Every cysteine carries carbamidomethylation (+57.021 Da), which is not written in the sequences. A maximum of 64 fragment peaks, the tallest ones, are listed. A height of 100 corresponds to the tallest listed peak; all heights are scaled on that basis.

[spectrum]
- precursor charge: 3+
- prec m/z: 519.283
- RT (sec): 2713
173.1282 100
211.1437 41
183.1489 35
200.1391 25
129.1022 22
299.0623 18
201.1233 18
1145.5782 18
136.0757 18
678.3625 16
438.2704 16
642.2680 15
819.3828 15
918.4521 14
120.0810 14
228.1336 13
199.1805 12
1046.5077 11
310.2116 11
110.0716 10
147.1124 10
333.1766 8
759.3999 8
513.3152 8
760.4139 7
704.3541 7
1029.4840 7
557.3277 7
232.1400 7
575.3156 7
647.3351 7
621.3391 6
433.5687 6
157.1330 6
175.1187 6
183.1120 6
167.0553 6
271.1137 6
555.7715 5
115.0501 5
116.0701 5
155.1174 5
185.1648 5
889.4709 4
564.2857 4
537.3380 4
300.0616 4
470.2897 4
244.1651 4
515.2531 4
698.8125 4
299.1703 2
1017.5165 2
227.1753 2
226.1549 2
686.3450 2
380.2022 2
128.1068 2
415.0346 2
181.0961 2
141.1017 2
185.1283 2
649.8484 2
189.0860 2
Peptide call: SLPLVQVDEK(+114.04)GEK
Certainty: 0.99
Calculated monoisotopic mass: 1554.8253 Da
Bonds covered: 9 of 12
Observed mass: 1554.827 Da
Order taken from the database: S1-L2, P3-L4, G11-E12
Ions assigned:
mz,ion
129.1022,y1-H2O
147.1124,y1
173.1282,a2
183.1120,b2-H2O
201.1233,b2
310.2116,internal PLV
333.1766,y3
438.2704,internal PLVQ
537.3380,internal PLVQV
564.2857,y9-H2O(2+)
575.3156,y4
678.3625,y11(2+)
686.3450,y5-H2O
704.3541,y5
819.3828,y6
918.4521,y7
1029.4840,y8-NH3
1046.5077,y8
1145.5782,y9

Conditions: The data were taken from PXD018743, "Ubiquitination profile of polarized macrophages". The sample under study is from Mus musculus. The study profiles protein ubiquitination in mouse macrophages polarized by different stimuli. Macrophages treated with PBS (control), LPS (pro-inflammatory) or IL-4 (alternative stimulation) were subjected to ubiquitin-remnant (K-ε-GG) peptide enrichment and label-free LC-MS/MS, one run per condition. Conditions of this sample: material: macrophages; treatment: interleukin-4; extract: K-ε-GG ubiquitin remnant peptide enrichment. Digestion was done with trypsin. The measurements used Q Exactive as the mass spectrometer and HCD for fragmentation.